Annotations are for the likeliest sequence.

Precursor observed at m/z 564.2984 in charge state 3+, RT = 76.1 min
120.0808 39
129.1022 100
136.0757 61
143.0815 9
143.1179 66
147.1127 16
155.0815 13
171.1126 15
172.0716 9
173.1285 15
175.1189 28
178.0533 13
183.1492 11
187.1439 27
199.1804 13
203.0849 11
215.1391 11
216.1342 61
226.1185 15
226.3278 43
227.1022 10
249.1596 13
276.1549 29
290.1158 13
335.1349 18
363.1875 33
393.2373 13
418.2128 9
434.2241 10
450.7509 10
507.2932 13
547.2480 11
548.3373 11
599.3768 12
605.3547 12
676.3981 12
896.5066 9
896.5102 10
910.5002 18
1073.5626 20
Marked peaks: 147.1127 y1 +K, 676.3981 y7, 910.5002 y9 +SF, 1073.5626 y10 +Y, 171.1126 b2 +GL, 129.1022 y1-H2O, 143.1179 a2, 335.1349 int(GNY), 120.0808 F immonium, 136.0757 Y immonium
Top candidate: GLGNYLYSFASAATKK
Reliability: 0.90
Other candidates: none
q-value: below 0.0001
Source protein: Synapse-associated protein 1 (Syap1, A6K2N4)
Taxon: Rattus norvegicus
Neutral mass: 1689.873 Da

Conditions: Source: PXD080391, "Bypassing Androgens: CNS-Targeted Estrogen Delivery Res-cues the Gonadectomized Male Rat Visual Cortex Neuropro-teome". The sample was taken from Rattus norvegicus. Recorded for this sample: strain: Brown Norway; material: visual cortex. Proteolysis: trypsin. The instrument used was Orbitrap Exploris 480.